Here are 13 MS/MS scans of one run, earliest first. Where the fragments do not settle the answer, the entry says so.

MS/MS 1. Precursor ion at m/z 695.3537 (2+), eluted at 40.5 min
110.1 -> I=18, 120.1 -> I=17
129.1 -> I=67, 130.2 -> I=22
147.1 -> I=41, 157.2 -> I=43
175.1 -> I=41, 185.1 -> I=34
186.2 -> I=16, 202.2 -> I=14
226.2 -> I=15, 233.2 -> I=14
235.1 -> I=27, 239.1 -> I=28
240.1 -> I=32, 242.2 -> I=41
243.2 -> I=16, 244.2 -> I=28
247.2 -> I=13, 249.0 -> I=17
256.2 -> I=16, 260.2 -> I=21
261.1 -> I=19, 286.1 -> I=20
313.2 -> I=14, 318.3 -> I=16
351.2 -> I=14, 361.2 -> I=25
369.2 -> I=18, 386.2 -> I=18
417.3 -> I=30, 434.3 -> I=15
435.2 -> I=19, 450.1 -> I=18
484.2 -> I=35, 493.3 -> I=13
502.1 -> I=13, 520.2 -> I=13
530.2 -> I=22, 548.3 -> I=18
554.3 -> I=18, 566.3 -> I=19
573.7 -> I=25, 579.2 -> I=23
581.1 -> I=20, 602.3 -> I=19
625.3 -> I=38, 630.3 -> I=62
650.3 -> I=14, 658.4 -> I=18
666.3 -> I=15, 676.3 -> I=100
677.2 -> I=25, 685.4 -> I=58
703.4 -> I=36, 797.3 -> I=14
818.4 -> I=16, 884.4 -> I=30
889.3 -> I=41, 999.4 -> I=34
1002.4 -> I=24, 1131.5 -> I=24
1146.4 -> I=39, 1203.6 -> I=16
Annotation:
y1 +K 147.1
y2 +P 244.2
y5 +GPR 554.3
y6 +A 625.3
y8 +GD 797.3
y9 +S 884.4
y10 +D 999.4
y11 +F 1146.4
y11²⁺ 573.7
b3 +GAI 242.2
y2-H2O 226.2
a4 361.2
b2 or y1-H2O 129.1
y12²⁺ or b7-H2O 630.3
precursor-H2O²⁺ 685.4
imm(F) 120.1
Call: GAIFDSGDAGPRPK with an M+2 precursor
P(correct): 0.99
Close rivals: none close

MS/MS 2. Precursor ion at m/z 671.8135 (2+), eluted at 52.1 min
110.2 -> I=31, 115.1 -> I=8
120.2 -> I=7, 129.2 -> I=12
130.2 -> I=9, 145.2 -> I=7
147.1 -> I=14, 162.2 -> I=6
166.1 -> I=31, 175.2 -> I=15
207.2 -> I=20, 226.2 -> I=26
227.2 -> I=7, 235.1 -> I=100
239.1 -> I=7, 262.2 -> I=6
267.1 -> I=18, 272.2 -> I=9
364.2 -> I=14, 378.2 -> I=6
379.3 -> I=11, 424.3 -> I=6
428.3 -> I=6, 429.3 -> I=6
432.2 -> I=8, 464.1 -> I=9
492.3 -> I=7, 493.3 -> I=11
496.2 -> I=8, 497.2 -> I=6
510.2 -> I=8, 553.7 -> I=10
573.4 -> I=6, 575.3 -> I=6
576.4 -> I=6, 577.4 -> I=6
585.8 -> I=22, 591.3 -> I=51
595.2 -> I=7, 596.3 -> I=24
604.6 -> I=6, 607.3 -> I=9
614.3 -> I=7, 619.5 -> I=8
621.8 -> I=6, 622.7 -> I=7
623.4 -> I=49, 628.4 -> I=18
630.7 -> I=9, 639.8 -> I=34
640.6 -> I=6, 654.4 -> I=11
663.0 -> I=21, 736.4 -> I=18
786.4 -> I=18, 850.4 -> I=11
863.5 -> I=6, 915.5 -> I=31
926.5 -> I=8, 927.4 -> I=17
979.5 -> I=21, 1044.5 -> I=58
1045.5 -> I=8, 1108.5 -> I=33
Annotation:
y1 +R 175.2
y3 +GF 379.3
y4 +L 492.3
y6 +PM[+15.9949] 736.4
y7 +N 850.4
y8 +E 979.5
y9 +E 1108.5
y10²⁺ +H 623.4
b2 +PH 235.1
b3 +E 364.2
b4 +E 493.3
b5 +N 607.3
y10-H2O²⁺ 614.3
a2 207.2
precursor-H2O²⁺ 663.0
imm(H) 110.2
imm(F) 120.2
Call: PHEENPM[+15.9949]LGFR
P(correct): 0.99
Close rivals: none close

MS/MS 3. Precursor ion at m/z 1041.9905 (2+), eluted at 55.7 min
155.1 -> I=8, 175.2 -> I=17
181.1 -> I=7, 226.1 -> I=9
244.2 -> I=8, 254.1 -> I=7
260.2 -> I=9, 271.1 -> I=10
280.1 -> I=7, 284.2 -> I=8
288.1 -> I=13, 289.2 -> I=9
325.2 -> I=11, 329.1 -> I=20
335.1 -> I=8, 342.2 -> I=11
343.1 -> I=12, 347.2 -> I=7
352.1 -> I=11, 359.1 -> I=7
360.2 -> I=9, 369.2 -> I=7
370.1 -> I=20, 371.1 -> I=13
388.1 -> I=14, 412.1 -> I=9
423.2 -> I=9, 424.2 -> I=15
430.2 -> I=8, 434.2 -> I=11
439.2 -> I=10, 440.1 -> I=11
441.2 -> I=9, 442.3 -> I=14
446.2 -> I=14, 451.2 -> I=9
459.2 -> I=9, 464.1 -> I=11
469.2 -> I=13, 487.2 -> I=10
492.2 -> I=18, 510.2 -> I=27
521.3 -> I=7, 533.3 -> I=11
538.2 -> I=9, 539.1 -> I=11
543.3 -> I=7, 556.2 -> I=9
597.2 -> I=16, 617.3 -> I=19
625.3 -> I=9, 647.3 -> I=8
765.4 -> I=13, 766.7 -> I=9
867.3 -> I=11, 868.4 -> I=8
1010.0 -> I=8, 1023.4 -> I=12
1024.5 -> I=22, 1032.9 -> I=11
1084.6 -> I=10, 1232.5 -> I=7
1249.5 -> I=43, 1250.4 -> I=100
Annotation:
y1 +R 175.2
y3 +TF 423.2
y5 +GH 617.3
y7 +SY 867.3
y9 +GV 1023.4
y11 +PE 1249.5
y11²⁺ 625.3
b5 388.1
b6 +V 487.2
b7 +C[+57.0215] 647.3
y4-NH3 543.3
y11-NH3 1232.5
b4-H2O 271.1
b5-H2O 370.1
b6-H2O 469.2
a5 360.2
a6 459.2
y7 M+1 868.4
Call: GSGSVVC[+57.0215]SVPEGVSYGHTFR with an M+1 precursor
P(correct): 0.99
Close rivals: none close

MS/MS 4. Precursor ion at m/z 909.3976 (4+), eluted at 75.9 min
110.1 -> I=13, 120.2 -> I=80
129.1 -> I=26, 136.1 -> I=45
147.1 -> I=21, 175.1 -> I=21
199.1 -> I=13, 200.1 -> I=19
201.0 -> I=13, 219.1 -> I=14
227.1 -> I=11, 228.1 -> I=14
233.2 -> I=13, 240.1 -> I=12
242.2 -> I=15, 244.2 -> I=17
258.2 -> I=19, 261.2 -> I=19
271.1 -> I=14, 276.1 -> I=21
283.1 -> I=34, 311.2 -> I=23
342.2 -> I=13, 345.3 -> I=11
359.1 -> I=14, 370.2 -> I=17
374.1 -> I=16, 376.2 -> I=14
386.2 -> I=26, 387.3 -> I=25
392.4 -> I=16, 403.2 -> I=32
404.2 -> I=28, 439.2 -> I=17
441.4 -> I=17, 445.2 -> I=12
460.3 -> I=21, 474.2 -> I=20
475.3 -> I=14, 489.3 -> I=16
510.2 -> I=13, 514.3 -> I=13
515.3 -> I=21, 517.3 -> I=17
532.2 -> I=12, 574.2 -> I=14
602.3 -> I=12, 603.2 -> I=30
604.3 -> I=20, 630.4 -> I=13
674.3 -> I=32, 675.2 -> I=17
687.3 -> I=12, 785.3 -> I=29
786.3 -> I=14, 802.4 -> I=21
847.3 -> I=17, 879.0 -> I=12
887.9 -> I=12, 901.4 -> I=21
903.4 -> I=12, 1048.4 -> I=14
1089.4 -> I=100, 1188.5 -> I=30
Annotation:
y1 +K 147.1
y2 +E 276.1
y4 +QQ 532.2
y5 +A 603.2
y6 +A 674.3
y7 +Q 802.4
y8 +V 901.4
y9 +F 1048.4
b3 +SGV 244.2
b4 +D 359.1
b5 +D 474.2
b8 +PEM[+15.9949] 847.3
y1-H2O 129.1
y2-H2O 258.2
y3-H2O 386.2
y7-NH3 785.3
b19-H2O²⁺ or b19-NH3²⁺ 1089.4
imm(F) 120.2
imm(Y) 136.1
y6 M+1 675.2
y7-NH3 M+1 786.3
Call: SGVDDPEM[+15.9949]AEIAEEC[+57.0215]KQEC[+57.0215]YDLFVQAAQQEK with an M+1 precursor
P(correct): 0.90
Close rivals: none close

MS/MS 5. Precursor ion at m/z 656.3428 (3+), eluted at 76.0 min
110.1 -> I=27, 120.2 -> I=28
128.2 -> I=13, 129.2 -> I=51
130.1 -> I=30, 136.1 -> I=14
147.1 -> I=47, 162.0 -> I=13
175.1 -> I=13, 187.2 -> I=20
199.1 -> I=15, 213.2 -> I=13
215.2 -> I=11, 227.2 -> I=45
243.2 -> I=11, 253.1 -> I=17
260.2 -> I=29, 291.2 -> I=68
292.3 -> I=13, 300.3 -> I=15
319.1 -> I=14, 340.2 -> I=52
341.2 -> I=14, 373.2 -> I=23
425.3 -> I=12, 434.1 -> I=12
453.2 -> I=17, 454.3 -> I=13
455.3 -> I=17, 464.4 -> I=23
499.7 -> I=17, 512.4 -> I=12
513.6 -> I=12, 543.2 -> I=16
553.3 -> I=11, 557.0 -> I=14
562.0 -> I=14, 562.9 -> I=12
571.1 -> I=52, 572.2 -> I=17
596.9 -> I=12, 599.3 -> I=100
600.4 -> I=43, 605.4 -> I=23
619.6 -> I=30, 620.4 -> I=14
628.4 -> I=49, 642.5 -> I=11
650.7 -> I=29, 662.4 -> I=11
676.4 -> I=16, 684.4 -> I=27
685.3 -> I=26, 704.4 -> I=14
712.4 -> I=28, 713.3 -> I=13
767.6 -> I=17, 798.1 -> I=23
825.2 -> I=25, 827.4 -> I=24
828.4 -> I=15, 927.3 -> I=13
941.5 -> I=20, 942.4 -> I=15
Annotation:
y1 +K 147.1
y2 +L 260.2
y3 +L 373.2
y3²⁺ 187.2
y5 +PE 599.3
y5²⁺ 300.3
y6 +L 712.4
y7 +D 827.4
y8 +N 941.5
y11²⁺ +KDV 642.5
y13²⁺ +HI 767.6
y14²⁺ +D 825.2
b2 +[+26.0157]-EY 319.1
b3 +D 434.1
b7 927.3
b7²⁺ 464.4
b10²⁺ +VND 628.4
b13²⁺ +LPE 798.1
a2 291.2
a4 543.2
b4 or b9²⁺ 571.1
imm(H) 110.1
imm(Y) 136.1
y5 M+1 600.4
y6 M+1 713.3
y7 M+1 828.4
y8 M+1 942.4
Call: [+26.0157]-EYDHIKDVNDLPELLK
P(correct): 0.85
Close rivals: none close

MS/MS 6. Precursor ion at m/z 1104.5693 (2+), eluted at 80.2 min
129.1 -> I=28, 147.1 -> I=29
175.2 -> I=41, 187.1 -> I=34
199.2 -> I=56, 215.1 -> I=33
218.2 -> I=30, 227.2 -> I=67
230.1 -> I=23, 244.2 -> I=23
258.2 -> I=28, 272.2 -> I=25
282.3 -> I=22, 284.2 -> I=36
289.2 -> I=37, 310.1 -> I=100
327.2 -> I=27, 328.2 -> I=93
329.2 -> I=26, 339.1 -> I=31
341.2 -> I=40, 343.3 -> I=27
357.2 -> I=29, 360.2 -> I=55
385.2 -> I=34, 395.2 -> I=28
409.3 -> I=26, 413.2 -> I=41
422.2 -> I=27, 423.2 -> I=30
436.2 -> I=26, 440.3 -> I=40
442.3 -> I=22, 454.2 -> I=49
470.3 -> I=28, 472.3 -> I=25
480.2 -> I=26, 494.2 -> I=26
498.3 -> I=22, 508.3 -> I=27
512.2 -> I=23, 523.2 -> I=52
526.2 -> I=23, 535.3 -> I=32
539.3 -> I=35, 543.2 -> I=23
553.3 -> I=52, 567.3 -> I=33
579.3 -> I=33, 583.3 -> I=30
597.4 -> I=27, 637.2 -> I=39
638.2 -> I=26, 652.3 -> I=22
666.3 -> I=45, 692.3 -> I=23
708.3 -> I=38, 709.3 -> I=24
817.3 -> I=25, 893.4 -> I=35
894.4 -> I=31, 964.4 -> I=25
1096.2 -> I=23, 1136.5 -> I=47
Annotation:
y1 +K 147.1
y2 +A 218.2
y3 +A 289.2
y4 +A 360.2
y5 +Y 523.2
y6 +N 637.2
y7 +A 708.3
y9 +GQ 893.4
y10 +A 964.4
y12 +GN[+0.9840] 1136.5
b2 +II 227.2
b3 +T 328.2
b5 +IG 498.3
y1-H2O 129.1
y3-NH3 272.2
b3-H2O 310.1
b4-H2O 423.2
b5-H2O 480.2
b6-H2O 567.3
a2 199.2
a4 413.2
a5 470.3
Call: IITIGSVVGTMGN[+0.9840]AGQANYAAAK
P(correct): 0.80
Close rivals: IITIGSVVGTMGNAGQAN[+0.9840]YAAAK (0.10); IITIGSVVGTMGNAGQ[+0.9840]ANYAAAK (0.05)
Positional isomers that this scan does not fully resolve.

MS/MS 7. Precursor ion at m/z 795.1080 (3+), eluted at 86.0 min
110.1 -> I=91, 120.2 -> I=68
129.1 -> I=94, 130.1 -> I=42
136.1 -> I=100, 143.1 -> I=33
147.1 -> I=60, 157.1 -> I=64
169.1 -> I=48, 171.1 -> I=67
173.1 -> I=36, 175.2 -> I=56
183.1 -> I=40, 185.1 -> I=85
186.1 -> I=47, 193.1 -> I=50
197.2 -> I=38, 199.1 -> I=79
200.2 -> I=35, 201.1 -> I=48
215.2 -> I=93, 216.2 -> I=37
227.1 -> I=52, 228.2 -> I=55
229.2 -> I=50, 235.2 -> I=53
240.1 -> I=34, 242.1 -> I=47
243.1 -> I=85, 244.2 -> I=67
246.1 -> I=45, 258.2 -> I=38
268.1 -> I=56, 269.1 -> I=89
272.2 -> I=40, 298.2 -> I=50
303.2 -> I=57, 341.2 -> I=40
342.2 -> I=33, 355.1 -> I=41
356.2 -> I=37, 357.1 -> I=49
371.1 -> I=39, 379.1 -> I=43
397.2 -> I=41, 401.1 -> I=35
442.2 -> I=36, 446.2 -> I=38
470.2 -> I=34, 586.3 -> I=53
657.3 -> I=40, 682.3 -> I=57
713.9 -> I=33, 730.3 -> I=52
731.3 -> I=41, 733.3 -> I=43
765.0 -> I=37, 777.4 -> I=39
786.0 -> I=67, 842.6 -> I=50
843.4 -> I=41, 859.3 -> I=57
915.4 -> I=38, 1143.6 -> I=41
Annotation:
y1 +R 175.2
y2 +K 303.2
y5 +PAD 586.3
y6 +A 657.3
y17²⁺ 842.6
b2 +EI 243.1
y1-H2O 157.1
a2 215.2
Call: EIIQDVGVAIIGQTSSLAPADKR with an M+2 precursor
P(correct): 0.70
Close rivals: none close

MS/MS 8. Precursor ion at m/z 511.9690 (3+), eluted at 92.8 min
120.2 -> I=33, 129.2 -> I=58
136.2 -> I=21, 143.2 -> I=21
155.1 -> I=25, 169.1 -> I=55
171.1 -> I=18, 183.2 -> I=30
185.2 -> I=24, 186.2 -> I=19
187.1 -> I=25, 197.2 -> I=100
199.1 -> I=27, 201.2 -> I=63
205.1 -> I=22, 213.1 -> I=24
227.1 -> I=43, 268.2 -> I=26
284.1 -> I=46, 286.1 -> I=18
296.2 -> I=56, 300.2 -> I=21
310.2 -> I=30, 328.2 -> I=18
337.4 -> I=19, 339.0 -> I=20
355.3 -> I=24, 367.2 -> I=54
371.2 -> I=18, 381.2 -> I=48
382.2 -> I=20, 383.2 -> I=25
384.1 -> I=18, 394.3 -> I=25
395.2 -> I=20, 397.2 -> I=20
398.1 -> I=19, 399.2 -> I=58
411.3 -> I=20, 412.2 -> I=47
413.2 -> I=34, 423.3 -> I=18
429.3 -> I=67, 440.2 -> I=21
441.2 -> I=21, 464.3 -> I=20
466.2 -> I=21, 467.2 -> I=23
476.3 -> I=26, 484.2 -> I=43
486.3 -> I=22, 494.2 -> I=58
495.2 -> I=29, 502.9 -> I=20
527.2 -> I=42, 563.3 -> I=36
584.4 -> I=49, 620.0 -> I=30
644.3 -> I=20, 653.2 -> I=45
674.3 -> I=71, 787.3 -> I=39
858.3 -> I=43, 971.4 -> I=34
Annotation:
y3 +HQR 440.2
y4 +S 527.2
y5 +F 674.3
y6 +L 787.3
y6²⁺ 394.3
y7 +A 858.3
y8 +L 971.4
y8²⁺ 486.3
y10²⁺ +PV 584.4
y11²⁺ +A 620.0
b2 +[+26.0157]-LG 197.2
b3 +V 296.2
b4 +A 367.2
b5 +P 464.3
b6 +V 563.3
b7²⁺ +L 339.0
a2 169.1
a3 268.2
imm(F) 120.2
Call: [+26.0157]-LGVAPVLALFSHQR
P(correct): 0.85
Close rivals: none close

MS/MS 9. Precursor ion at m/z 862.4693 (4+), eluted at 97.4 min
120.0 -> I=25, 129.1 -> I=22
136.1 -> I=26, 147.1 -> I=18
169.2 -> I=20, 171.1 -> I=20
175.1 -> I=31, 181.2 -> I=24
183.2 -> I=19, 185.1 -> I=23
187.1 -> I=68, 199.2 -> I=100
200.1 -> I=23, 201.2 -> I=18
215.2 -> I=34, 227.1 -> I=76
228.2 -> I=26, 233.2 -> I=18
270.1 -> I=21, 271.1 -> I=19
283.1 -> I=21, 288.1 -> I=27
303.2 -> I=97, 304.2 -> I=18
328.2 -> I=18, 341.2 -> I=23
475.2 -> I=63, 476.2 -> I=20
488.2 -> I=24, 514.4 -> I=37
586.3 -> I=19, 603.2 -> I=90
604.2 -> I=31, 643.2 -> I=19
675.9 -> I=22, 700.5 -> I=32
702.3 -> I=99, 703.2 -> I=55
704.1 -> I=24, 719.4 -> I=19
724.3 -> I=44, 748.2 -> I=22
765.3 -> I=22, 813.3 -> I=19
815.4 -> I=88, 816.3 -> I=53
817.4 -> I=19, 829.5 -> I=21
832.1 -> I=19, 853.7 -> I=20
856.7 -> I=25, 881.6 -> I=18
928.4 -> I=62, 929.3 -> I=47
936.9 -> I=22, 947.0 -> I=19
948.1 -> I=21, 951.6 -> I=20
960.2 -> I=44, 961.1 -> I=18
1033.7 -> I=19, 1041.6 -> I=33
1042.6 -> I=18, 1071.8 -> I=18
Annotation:
y1 +R 175.1
y2 +Q 303.2
y4 +GD 475.2
y5 +Q 603.2
y6 +V 702.3
y7 +L 815.4
y8 +L 928.4
y9 +L 1041.6
b2 +LL 227.1
b3 +T 328.2
b5 +AD 514.4
b18²⁺ 960.2
a2 199.2
y4 M+1 476.2
y5 M+1 604.2
y6 M+1 703.2
y7 M+1 816.3
y8 M+1 929.3
y9 M+1 1042.6
Call: LLTADPNALPK[+57.0215]VVIATDEPTAAM[+15.9949]LLLVQGDQR
P(correct): 0.25
Close rivals: none close

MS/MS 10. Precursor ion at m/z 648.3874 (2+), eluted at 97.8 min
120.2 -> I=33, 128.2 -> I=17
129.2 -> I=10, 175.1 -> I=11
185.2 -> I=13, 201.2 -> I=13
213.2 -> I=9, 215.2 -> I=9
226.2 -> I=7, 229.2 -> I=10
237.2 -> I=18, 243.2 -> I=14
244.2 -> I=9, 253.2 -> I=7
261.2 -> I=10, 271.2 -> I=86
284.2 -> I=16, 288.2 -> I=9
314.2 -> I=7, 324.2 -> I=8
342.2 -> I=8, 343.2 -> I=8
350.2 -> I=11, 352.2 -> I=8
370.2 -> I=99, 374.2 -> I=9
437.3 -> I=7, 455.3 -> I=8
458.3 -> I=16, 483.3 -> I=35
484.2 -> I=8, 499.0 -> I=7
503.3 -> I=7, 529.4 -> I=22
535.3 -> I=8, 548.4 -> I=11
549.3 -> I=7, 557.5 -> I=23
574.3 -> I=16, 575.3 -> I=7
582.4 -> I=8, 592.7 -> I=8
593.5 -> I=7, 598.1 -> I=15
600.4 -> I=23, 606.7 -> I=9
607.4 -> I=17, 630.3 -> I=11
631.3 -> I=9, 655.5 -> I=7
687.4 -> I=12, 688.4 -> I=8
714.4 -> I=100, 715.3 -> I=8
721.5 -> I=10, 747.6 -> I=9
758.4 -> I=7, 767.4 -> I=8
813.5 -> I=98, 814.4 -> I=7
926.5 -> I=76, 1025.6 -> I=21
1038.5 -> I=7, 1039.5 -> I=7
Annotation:
y1 +R 175.1
y2 +L 288.2
y4 +GI 458.3
y5 +A 529.4
y6 +A 600.4
y7 +N 714.4
y8 +V 813.5
y9 +L 926.5
y10 +V 1025.6
b2 +[+42.0106]-LD 271.2
b3 +V 370.2
b4 +L 483.3
b5 +V 582.4
b7 +NA 767.4
b2-H2O 253.2
b3-H2O 352.2
a1 128.2
a2 243.2
a3 342.2
a4 455.3
b4 M+1 484.2
y7 M+1 715.3
y8 M+1 814.4
Call: [+42.0106]-LDVLVNAAGILR
P(correct): 0.85
Close rivals: none close

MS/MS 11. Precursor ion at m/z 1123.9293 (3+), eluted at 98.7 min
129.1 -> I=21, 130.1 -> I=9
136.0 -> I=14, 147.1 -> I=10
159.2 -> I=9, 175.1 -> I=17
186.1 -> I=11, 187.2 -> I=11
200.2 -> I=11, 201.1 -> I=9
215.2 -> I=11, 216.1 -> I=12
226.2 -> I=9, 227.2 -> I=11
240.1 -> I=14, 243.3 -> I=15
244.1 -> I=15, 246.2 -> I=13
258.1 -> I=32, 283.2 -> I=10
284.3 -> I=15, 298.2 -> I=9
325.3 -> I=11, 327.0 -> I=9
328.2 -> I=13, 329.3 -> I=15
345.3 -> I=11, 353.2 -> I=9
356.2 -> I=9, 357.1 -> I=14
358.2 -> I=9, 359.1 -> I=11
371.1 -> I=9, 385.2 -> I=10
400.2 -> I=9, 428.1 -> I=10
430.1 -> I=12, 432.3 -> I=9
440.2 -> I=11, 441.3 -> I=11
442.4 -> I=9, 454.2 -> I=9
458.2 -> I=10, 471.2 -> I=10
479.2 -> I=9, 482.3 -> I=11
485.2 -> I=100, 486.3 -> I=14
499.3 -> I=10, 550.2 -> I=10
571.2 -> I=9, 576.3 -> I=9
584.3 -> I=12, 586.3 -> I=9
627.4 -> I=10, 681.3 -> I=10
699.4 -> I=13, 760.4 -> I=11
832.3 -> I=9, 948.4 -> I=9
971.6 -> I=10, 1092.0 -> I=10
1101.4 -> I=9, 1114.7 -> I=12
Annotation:
y1 +K 147.1
y5 485.2
y5²⁺ 243.3
y6 +V 584.3
y19²⁺ 948.4
b2 +EQ 258.1
b3 +I 371.1
b4 +S 458.2
b5 +Q 586.3
b6 +L 699.4
y1-H2O 129.1
b2-H2O 240.1
b3-H2O 353.2
b4-H2O 440.2
b6-H2O 681.3
y2-H2O or b3²⁺ 186.1
imm(Y) 136.0
y5 M+1 486.3
Call: EQISQLVAQYANEALSPK[+57.0215]PFVAGTSVVPPSGK
P(correct): 0.30
Close rivals: none close

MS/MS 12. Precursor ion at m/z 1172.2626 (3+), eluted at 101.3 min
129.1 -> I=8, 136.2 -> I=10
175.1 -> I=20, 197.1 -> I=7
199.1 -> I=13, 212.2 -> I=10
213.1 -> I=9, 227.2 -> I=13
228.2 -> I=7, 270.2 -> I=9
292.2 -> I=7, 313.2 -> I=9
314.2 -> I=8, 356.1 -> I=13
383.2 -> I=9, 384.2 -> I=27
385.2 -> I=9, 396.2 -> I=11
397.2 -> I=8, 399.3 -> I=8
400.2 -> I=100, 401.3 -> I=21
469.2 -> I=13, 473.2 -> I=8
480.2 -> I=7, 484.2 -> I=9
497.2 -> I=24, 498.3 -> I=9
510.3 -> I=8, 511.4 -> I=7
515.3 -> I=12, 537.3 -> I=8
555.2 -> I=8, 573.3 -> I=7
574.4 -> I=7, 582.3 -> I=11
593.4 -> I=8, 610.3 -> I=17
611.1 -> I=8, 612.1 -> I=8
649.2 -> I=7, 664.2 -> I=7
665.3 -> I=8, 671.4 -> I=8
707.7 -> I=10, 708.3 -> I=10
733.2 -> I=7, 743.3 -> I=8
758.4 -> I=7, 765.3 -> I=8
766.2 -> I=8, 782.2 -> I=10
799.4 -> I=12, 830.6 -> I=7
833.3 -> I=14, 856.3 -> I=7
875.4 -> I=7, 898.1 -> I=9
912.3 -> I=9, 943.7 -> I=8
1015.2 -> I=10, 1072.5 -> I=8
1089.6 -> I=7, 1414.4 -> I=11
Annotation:
y1 +R 175.1
y3 +PQ 400.2
y4 +D 515.3
y7 +GNL 799.4
y8 +L 912.3
y9 +C[+57.0215] 1072.5
y14²⁺ 758.4
b3 +GYA 292.2
b4²⁺ +T 197.1
b6 +GS 537.3
b8 +AG 665.3
y3-NH3 383.2
y4-H2O 497.2
y5-H2O 610.3
y7-NH3 782.2
y17-H2O²⁺ 898.1
y21-H2O²⁺ 1089.6
b10-NH3 875.4
y13²⁺ or b15²⁺ 708.3
imm(Y) 136.2
y3 M+1 401.3
y4-H2O M+1 498.3
y5-H2O M+1 611.1
Call: GYATGSAGNLSLLLPDGNILATPTGSC[+57.0215]LGNLDPQR with an M+1 precursor
P(correct): 0.90
Close rivals: none close

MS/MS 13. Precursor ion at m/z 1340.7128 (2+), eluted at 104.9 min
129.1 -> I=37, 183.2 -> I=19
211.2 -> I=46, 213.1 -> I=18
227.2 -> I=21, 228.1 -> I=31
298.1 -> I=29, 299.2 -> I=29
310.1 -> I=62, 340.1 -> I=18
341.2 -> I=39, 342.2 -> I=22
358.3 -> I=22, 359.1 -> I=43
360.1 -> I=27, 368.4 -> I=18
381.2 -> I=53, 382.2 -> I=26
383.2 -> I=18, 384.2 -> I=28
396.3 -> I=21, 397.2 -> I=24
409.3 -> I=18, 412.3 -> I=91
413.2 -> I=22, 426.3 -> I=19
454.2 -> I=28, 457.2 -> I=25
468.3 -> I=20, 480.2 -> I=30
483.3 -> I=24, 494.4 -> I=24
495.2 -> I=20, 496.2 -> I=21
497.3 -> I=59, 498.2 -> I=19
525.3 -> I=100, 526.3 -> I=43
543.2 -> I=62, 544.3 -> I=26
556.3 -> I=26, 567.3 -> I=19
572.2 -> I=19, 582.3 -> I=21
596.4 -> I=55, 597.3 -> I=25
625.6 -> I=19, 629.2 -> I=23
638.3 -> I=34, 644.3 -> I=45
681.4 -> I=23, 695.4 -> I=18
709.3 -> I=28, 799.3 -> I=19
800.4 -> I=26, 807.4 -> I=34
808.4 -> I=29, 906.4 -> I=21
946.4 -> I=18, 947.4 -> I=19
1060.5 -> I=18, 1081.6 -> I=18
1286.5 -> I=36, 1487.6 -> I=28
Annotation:
y3 +YFK 457.2
y4 +D 572.2
y5 +G 629.2
y7 +GL 799.3
y8 +F 946.4
b3 +KWP 412.3
b4 +L 525.3
b6 +VA 695.4
y1-H2O 129.1
b2-NH3 298.1
a3 384.2
a4 497.3
a5 596.4
b3 M+1 413.2
b4 M+1 526.3
Call: KWPLVAITNGNAQPELFGLGDYFK with an M+2 precursor
P(correct): 0.55
Close rivals: KWPLVAITN[+0.9840]GNAQPELFGLGDYFK with an M+1 precursor (0.10)
Either deamidation, or the instrument picked a heavier isotope.

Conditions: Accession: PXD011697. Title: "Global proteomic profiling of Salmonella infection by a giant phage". Origin (species): Salmonella phage SPN3US. Enzymatic digestion was performed using trypsin. Measurements were performed with Orbitrap Fusion Lumos as the instrument. Fragment tolerance: 0.5 m/z.